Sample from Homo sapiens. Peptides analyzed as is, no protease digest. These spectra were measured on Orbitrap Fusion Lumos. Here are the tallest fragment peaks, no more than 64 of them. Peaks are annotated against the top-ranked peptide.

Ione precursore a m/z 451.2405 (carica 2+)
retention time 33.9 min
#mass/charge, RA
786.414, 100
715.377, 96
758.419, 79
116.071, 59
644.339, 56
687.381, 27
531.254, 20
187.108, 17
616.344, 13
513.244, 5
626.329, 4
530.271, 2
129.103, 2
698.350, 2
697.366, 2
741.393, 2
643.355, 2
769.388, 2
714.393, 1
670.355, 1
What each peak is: 116.071 -> y1; 187.108 -> y2; 513.244 -> b5-H2O; 531.254 -> b5; 616.344 -> a6; 626.329 -> b6-H2O; 644.339 -> b6; 687.381 -> a7; 697.366 -> b7-H2O; 698.350 -> b7-NH3; 715.377 -> b7; 758.419 -> a8; 769.388 -> b8-NH3; 786.414 -> b8
Match: RETGSIAAP (firm)
Modifications: none; Molecular formula: C37H64N12O14; Precursor mass error: -0.1 ppm; Backbone bonds with an ion: 4 of 8; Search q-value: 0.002; Protein match: MBT domain-containing protein 1 (MBTD1, Q05BQ5); Organism: Homo sapiens; Residues whose order the peaks leave open: R1-S5